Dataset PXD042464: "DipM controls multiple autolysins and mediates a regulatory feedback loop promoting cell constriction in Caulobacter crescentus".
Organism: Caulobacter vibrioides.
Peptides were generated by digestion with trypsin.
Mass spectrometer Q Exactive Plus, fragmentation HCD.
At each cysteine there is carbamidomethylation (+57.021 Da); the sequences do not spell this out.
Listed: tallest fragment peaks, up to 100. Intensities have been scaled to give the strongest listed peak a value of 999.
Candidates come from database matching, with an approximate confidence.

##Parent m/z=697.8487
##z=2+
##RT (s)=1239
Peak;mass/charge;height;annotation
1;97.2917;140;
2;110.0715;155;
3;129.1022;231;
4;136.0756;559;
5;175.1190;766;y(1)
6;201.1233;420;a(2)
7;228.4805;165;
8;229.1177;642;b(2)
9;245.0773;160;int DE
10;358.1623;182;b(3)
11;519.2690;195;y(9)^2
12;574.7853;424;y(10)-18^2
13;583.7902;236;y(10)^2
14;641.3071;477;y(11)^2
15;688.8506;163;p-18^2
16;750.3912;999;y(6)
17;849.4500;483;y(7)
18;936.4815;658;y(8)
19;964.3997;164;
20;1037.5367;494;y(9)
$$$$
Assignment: LDETSVGKNFER [almost certain]
Mass error: -0.7 ppm | Matched intensity: 82% | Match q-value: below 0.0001 | Source protein: Uncharacterized protein (CCNA_03557, A0A0H3CBW5) | Position in protein: 220-231 | Neutral mass: 1393.683 Da